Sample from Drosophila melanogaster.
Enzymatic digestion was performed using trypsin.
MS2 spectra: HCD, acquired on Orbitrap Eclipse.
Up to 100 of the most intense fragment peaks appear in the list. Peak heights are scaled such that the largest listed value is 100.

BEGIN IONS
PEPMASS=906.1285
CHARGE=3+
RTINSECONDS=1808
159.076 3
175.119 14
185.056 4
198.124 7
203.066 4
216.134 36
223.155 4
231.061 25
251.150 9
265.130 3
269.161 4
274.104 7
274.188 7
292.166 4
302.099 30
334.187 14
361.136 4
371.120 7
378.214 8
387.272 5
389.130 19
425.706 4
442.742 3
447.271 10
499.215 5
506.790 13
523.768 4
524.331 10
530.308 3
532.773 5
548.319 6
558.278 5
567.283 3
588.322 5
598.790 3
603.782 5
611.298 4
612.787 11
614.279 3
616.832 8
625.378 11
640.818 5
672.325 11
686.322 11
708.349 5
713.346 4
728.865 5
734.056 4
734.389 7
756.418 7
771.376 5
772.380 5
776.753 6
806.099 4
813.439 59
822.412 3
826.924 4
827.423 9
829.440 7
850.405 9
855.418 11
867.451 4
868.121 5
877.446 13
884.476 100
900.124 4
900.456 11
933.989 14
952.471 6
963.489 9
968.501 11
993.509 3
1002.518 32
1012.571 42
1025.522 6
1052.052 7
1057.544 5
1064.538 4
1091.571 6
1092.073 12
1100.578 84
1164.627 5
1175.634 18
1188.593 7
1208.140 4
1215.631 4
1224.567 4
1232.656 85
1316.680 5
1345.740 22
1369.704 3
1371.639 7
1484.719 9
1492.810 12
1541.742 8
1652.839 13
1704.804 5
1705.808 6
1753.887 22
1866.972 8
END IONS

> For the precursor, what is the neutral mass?
With 1.00728 as the proton mass, (m/z − 1.00728) × 3 = 2715.364 Da.

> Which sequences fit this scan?
DDASKPVHLTC(cam)FIGYKAGMTHIVR
Certainty: 99%

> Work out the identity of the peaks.
159.076 -> int AS; 175.119 -> y1; 198.124 -> int SK-H2O; 203.066 -> a2; 216.134 -> int SK; 223.155 -> int HL-CO; 231.061 -> b2; 251.150 -> int HL; 274.104 -> a3; 274.188 -> y2; 292.166 -> int YK; 302.099 -> b3; 334.187 -> int PVH; 361.136 -> a4; 371.120 -> b4-H2O; 387.272 -> y3; 389.130 -> b4; 425.706 -> b8²⁺; 442.742 -> y8²⁺; 447.271 -> int PVHL; 499.215 -> b5-H2O; 506.790 -> y9²⁺; 523.768 -> b10-H2O²⁺; 524.331 -> y4; 532.773 -> b10²⁺; 548.319 -> int PVHLT; 588.322 -> y10²⁺; 603.782 -> b11-H2O²⁺; 612.787 -> b11²⁺; 614.279 -> b6; 616.832 -> y11²⁺; 625.378 -> y5; 686.322 -> b12²⁺; 708.349 -> int PVHLTC(cam); 713.346 -> b7; 756.418 -> y6; 771.376 -> b14²⁺; 813.439 -> y7; 822.412 -> a8; 826.924 -> y14²⁺; 827.423 -> y14²⁺+i; 829.440 -> y22³⁺; 850.405 -> b8; 867.451 -> y8-NH3; 877.446 -> y15²⁺; 884.476 -> y8; 900.124 -> precursor-H2O³⁺; 900.456 -> precursor-NH3³⁺; 933.989 -> y16²⁺; 952.471 -> b17²⁺; 963.489 -> b9; 993.509 -> y17-H2O²⁺; 1002.518 -> y17²⁺; 1012.571 -> y9; 1052.052 -> y18²⁺; 1064.538 -> b10; 1091.571 -> y19-H2O²⁺; 1092.073 -> y19-NH3²⁺; 1100.578 -> y19²⁺; 1164.627 -> y20²⁺; 1175.634 -> y10; 1208.140 -> y21²⁺; 1215.631 -> y11-NH3; 1224.567 -> b11; 1232.656 -> y11; 1345.740 -> y12; 1371.639 -> b12; 1484.719 -> b13; 1492.810 -> y13; 1541.742 -> b14; 1652.839 -> y14; 1704.804 -> b15; 1705.808 -> b15+i; 1753.887 -> y15; 1866.972 -> y16